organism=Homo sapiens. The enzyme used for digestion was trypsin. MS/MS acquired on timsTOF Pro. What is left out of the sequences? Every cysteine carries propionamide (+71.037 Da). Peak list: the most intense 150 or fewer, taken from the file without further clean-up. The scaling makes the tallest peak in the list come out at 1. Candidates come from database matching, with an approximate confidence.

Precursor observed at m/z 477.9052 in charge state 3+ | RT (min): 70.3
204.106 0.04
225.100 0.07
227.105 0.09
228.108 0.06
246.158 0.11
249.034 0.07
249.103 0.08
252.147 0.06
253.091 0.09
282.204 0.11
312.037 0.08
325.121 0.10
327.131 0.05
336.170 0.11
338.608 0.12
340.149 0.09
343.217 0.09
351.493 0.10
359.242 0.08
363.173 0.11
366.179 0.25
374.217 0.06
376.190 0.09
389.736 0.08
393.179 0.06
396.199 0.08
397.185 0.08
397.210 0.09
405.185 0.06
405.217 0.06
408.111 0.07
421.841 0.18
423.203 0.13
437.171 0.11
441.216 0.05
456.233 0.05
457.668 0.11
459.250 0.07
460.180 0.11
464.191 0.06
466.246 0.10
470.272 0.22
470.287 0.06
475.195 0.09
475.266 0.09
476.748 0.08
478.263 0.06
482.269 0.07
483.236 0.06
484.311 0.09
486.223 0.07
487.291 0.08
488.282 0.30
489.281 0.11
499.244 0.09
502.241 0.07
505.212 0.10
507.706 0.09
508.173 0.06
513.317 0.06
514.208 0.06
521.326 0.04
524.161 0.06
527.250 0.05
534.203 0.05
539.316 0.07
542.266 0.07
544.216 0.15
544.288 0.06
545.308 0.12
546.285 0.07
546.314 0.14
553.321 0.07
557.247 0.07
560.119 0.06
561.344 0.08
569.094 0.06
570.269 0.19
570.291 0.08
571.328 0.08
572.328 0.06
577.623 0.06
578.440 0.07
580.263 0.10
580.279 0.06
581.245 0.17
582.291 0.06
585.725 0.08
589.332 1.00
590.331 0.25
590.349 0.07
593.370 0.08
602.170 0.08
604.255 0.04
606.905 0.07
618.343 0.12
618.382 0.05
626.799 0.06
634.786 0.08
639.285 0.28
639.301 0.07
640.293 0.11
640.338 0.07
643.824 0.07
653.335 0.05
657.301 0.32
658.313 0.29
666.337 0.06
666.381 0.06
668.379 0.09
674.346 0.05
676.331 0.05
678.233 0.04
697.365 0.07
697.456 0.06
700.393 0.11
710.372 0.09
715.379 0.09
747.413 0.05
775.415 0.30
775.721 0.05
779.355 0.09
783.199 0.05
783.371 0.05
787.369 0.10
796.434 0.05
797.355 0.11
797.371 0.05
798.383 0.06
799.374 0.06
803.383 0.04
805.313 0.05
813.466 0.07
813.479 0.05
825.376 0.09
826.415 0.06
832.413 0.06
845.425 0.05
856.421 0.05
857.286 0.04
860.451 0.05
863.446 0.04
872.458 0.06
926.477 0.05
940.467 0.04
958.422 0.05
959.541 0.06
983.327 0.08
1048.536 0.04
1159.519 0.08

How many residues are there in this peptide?
Its length is 12 residues.

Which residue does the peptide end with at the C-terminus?
R = arginine.

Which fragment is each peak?
246.158 (y2), 359.242 (y3), 488.282 (y4), 589.332 (y5), 775.415 (y6), 253.091 (b2), 366.179 (b3), 423.203 (b4), 570.269 (b5), 657.301 (b6), 470.272 (y4-18), 571.328 (y5-18), 845.425 (y7-17), 1048.536 (y9-18), 405.185 (b4-18), 639.285 (b6-18), 825.376 (b7-18), 225.100 (a2), 405.217 (int(LGFS)), 489.281 (y4 13C), 572.328 (y5-18 13C), 590.331 (y5 13C), 640.293 (b6-18 13C)

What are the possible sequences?
DHLGFSWTELAR - 99%

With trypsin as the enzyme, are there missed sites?
No, none.

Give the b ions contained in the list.
b2, b3, b4, b5 and b6.